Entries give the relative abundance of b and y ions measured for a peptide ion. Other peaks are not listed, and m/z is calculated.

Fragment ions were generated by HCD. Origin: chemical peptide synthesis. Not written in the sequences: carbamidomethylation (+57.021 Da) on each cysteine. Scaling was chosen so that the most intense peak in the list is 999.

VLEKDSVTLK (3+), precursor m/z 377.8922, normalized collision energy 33
147.1128 999 <y1>
213.1598 90 <b2>
260.1969 470 <y2>
361.2445 529 <y3>
395.7371 230 <y7^2+>
460.3130 130 <y4>
516.8004 90 <y9^2+>
547.3450 350 <y5>
662.3719 819 <y6>
672.3563 100 <b6>
790.4669 559 <y7>
919.5095 150 <y8>

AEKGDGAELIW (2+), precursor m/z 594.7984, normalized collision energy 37
201.0870 70 <b2>
205.0972 999 <y1>
315.1481 10 <b7^2+>
318.1812 250 <y2>
329.1819 40 <b3>
379.6694 40 <b8^2+>
386.2034 60 <b4>
501.2303 160 <b5>
558.2518 480 <b6>
629.2889 210 <b7>
758.3315 729 <b8>
871.4156 460 <b9>
984.4996 70 <b10>

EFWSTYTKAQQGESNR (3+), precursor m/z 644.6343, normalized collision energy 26
175.1190 20 <y1>
277.1183 150 <b2>
376.1939 60 <y3>
463.1976 50 <b3>
505.2365 20 <y4>
509.2572 80 <y9^2+>
522.2453 20 <b8^2+>
550.2296 10 <b4>
559.7811 250 <y10^2+>
562.2579 170 <y5>
641.3127 480 <y11^2+>
690.3165 120 <y6>
691.8366 519 <y12^2+>
735.3526 999 <y13^2+>
818.3751 80 <y7>
828.3923 649 <y14^2+>
889.4122 140 <y8>
1017.5072 50 <y9>
1118.5549 20 <y10>

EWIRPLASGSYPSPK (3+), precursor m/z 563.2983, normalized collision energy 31
147.1128 53 <y1>
214.6288 85 <y4^2+>
244.1656 595 <y2>
296.1605 74 <y5^2+>
316.1292 53 <b2>
331.1976 117 <y3>
339.6765 21 <y6^2+>
341.6872 21 <b5^2+>
411.7032 42 <y8^2+>
428.2504 893 <y4>
552.2902 64 <y11^2+>
585.3143 42 <b4>
591.3137 287 <y5>
630.3408 659 <y12^2+>
678.3457 361 <y6>
679.3486 85 <b12^2+>
686.8828 999 <y13^2+>
735.3672 617 <y7>
771.3910 21 <b14^2+>
779.9225 128 <y14^2+>
795.4512 74 <b6>
822.3992 733 <y8>
866.4883 96 <b7>
893.4363 340 <y9>
953.5203 21 <b8>
1006.5204 21 <y10>
1010.5418 21 <b9>
1097.5739 32 <b10>
1103.5731 64 <y11>

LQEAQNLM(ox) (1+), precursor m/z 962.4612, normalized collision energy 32
166.0532 609 <y1>
242.1499 999 <b2>
279.1373 490 <y2>
371.1925 739 <b3>
393.1802 260 <y3>
442.2296 450 <b4>
521.2388 240 <y4>
570.2882 240 <b5>
592.2759 90 <y5>
684.3311 220 <b6>
797.4152 220 <b7>

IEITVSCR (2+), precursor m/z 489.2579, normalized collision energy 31
175.1190 40 <y1>
243.1339 699 <b2>
335.1496 30 <y2>
356.2180 30 <b3>
368.1945 20 <y6^2+>
422.1816 220 <y3>
457.2657 20 <b4>
521.2501 270 <y4>
622.2977 749 <y5>
735.3818 999 <y6>
864.4244 310 <y7>